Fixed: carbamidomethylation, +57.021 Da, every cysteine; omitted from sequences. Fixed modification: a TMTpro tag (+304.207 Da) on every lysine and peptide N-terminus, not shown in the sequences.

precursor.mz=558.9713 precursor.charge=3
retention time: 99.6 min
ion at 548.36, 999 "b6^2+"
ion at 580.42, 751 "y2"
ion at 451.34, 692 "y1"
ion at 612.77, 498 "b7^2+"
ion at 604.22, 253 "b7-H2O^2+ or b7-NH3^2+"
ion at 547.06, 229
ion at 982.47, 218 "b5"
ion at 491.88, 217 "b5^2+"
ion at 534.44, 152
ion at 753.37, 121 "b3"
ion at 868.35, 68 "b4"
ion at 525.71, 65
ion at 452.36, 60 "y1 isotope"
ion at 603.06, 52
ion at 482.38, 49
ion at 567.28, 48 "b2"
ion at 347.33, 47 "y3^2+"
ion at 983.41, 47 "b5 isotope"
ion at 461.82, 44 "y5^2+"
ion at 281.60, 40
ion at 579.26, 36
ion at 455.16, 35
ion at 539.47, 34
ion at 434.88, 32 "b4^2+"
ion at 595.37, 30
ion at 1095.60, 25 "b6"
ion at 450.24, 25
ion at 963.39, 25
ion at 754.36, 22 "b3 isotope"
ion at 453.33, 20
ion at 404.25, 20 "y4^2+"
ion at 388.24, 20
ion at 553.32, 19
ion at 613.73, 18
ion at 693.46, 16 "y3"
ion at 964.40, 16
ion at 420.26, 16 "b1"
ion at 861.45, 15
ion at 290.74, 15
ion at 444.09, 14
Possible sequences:
1. DFWDNLEK - almost certain
Modifications: only the fixed ones
Elemental formula: C65[13C]14H117N13[15N]4O22
Calculated mass: 1673.8910 Da
Error: +0.6 ppm
Share of listed intensity explained: 82%
Bonds covered: 7 of 7
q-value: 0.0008
Organism: Mus musculus
Order not fixed by the main ion series: none

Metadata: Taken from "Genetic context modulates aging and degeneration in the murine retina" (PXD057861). The sample was sourced from Mus musculus. Recorded for this sample: material: retina; mixed conditions: nine mouse strains at 4, 12 and 18 months, both sexes, plus pooled carrier channel. Digest: trypsin. Acquired on Orbitrap Eclipse with CID. Fragment m/z values are accurate only to about 0.5.